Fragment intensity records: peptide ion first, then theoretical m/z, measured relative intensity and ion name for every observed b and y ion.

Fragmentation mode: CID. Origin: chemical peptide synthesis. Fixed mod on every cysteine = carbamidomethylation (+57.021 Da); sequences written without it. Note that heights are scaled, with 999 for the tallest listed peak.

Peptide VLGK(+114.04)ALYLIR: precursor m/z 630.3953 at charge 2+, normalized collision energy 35
- 213.160[40] b2
- 270.181[20] b3
- 288.203[120] y2
- 401.287[270] y3
- 495.808[140] y7 2+
- 512.319[280] b4
- 524.319[999] y8 2+
- 564.350[420] y4
- 580.861[230] y9 2+
- 583.356[140] b5
- 677.434[290] y5
- 696.440[230] b6
- 748.472[629] y6
- 859.504[170] b7
- 972.588[130] b8
- 990.609[40] y7
- 1047.631[290] y8
- 1085.672[230] b9

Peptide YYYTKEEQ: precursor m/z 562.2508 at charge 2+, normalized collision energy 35
- 327.134[350] b2
- 399.187[10] y6 2+
- 480.719[20] y7 2+
- 490.197[80] b3
- 533.257[70] y4
- 591.245[30] b4
- 634.304[210] y5
- 797.368[999] y6
- 960.431[30] y7
- 977.425[90] b7

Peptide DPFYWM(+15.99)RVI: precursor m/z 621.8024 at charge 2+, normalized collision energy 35
- 213.087[20] b2
- 231.170[20] y2
- 360.155[210] b3
- 360.697[30] y5 2+
- 387.271[110] y3
- 506.721[220] b7 2+
- 515.763[190] y7 2+
- 523.219[200] b4
- 534.307[110] y4
- 556.255[999] b8 2+
- 564.289[80] y8 2+
- 709.298[70] b5
- 720.386[430] y5
- 856.333[70] b6
- 883.449[210] y6
- 1012.435[40] b7
- 1030.518[40] y7
- 1111.503[50] b8

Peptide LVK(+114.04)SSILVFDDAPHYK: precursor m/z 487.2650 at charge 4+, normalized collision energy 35
- 213.160[100] b2
- 228.152[10] b3 2+
- 272.648[10] y4 2+
- 308.166[60] y5 2+
- 310.176[20] y2
- 315.184[10] b5 2+
- 331.487[40] y8 3+
- 364.510[270] y9 3+
- 365.680[50] y6 2+
- 371.727[170] b6 2+
- 402.205[659] y10 3+
- 423.193[110] y7 2+
- 428.269[400] b7 2+
- 439.899[70] y11 3+
- 447.235[20] y3
- 455.298[40] b3
- 468.910[999] y12 3+
- 477.803[190] b8 2+
- 496.727[579] y8 2+
- 497.921[490] y13 3+
- 542.330[20] b4
- 544.288[80] y4
- 546.261[939] y9 2+
- 551.337[280] b9 2+
- 578.633[390] y14 3+
- 600.649[30] b15 3+
- 602.803[629] y10 2+
- 608.850[20] b10 2+
- 611.656[100] y15 3+
- 615.325[50] y5
- 629.362[60] b5
- 659.346[70] y11 2+
- 666.364[30] b11 2+
- 702.862[20] y12 2+
- 730.352[60] y6
- 742.446[320] b6
- 746.378[20] y13 2+
- 845.379[40] y7
- 855.530[110] b7
- 954.598[10] b8
- 992.447[10] y8

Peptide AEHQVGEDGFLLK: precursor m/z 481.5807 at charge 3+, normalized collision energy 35
- 147.113[70] y1
- 169.577[20] b3 2+
- 187.144[150] y3 2+
- 201.087[40] b2
- 233.606[30] b4 2+
- 260.197[250] y2
- 283.140[120] b5 2+
- 289.189[60] y5 2+
- 311.651[160] b6 2+
- 338.146[110] b3
- 346.703[160] y6 2+
- 373.281[190] y3
- 376.172[420] b7 2+
- 411.224[40] y7 2+
- 433.686[969] b8 2+
- 439.735[170] y8 2+
- 462.196[490] b9 2+
- 466.204[200] b4
- 520.349[180] y4
- 535.731[40] b10 2+
- 553.298[20] y10 2+
- 565.273[460] b5
- 577.371[549] y5
- 592.273[200] b11 2+
- 622.294[340] b6
- 648.815[190] b12 2+
- 686.349[60] y12 2+
- 692.398[999] y6
- 751.337[160] b7
- 821.440[190] y7
- 866.364[30] b8
- 878.462[200] y8
- 923.385[20] b9
- 1183.538[30] b11

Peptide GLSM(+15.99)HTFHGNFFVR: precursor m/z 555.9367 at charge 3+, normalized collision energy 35
- 171.113[30] b2
- 175.119[10] y1
- 258.145[10] b3
- 421.256[80] y3
- 438.727[100] y7 2+
- 464.211[100] b8 2+
- 512.262[60] y8 2+
- 542.239[40] b5
- 549.743[90] b10 2+
- 562.785[40] y9 2+
- 568.324[60] y4
- 623.277[50] b11 2+
- 631.315[250] y10 2+
- 643.287[20] b6
- 682.367[80] y5
- 696.811[50] b12 2+
- 704.833[200] y11 2+
- 739.389[500] y6
- 746.346[40] b13 2+
- 748.349[999] y12 2+
- 790.355[30] b7
- 876.448[40] y7
- 1023.516[20] y8

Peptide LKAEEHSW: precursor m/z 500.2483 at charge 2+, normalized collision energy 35
- 205.097[90] y1
- 242.186[230] b2
- 292.129[200] y2
- 313.223[40] b3
- 354.687[60] b6 2+
- 398.203[150] b7 2+
- 429.188[70] y3
- 442.266[80] b4
- 443.706[270] y7 2+
- 558.231[110] y4
- 571.309[40] b5
- 687.273[110] y5
- 708.367[240] b6
- 758.310[999] y6
- 795.400[150] b7
- 886.405[20] y7

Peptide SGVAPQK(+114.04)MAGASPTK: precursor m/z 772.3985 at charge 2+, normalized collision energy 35
- 244.129[30] b3
- 315.166[20] b4
- 345.213[50] y3
- 432.245[60] y4
- 503.282[10] y5
- 560.304[70] y6
- 566.793[10] y10 2+
- 615.319[999] y11 2+
- 631.341[60] y7
- 650.838[490] y12 2+
- 700.372[20] y13 2+
- 728.882[10] y14 2+
- 762.381[60] y8
- 782.416[10] b7
- 913.456[30] b8
- 984.493[30] b9
- 1004.519[50] y9
- 1112.552[40] b11
- 1132.578[10] y10
- 1199.584[40] b12
- 1229.631[220] y11
- 1300.668[30] y12

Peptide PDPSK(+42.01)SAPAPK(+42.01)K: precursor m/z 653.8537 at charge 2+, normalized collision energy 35
- 213.087[40] b2
- 310.140[240] b3
- 317.218[30] y2
- 327.203[20] y6 2+
- 370.719[20] y7 2+
- 397.172[30] b4
- 414.271[569] y3
- 455.771[20] y8 2+
- 485.308[60] y4
- 495.748[40] b10 2+
- 499.287[20] y9 2+
- 547.814[999] y10 2+
- 567.277[130] b5
- 580.801[20] b11 2+
- 582.361[470] y5
- 605.327[50] y11 2+
- 725.346[190] b7
- 740.430[240] y7
- 822.399[30] b8
- 893.436[240] b9
- 910.536[50] y8
- 997.568[30] y9
- 1094.620[150] y10
- 1160.595[80] b11

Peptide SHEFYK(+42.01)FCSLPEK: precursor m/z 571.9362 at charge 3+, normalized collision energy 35
- 225.098[50] b2
- 243.650[20] y4 2+
- 276.155[60] y2
- 287.166[10] y5 2+
- 354.141[30] b3
- 367.181[180] y6 2+
- 373.208[999] y3
- 417.693[819] b6 2+
- 440.715[549] y7 2+
- 486.292[210] y4
- 491.227[909] b7 2+
- 501.209[60] b4
- 525.768[240] y8 2+
- 607.300[60] y9 2+
- 614.758[170] b9 2+
- 664.273[150] b5
- 671.300[699] b10 2+
- 680.834[220] y10 2+
- 719.827[90] b11 2+
- 733.355[609] y6
- 745.355[70] y11 2+
- 784.348[330] b12 2+
- 834.378[370] b6
- 880.423[779] y7
- 981.446[140] b7
- 1341.593[10] b10

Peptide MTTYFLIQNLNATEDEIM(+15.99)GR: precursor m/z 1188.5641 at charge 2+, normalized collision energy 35
- 379.176[100] y3
- 492.260[90] y4
- 497.206[10] b4
- 576.253[20] y10 2+
- 621.302[100] y5
- 632.796[30] y11 2+
- 644.275[50] b5
- 689.817[20] y12 2+
- 736.329[270] y6
- 753.846[40] y13 2+
- 757.359[120] b6
- 810.388[50] y14 2+
- 865.372[290] y7
- 866.930[90] y15 2+
- 870.443[200] b7
- 940.465[60] y16 2+
- 966.420[819] y8
- 998.502[130] b8
- 1021.996[250] y17 2+
- 1037.457[460] y9
- 1072.520[70] y18 2+
- 1112.544[190] b9
- 1123.044[330] y19 2+
- 1151.500[999] y10
- 1225.629[420] b10
- 1264.584[380] y11
- 1339.672[150] b11
- 1378.627[649] y12
- 1410.709[390] b12
- 1506.685[609] y13
- 1511.756[140] b13
- 1619.769[410] y14
- 1640.799[120] b14
- 1732.853[170] y15
- 1755.826[110] b15
- 1879.922[80] y16
- 1884.868[130] b16
- 1997.953[90] b17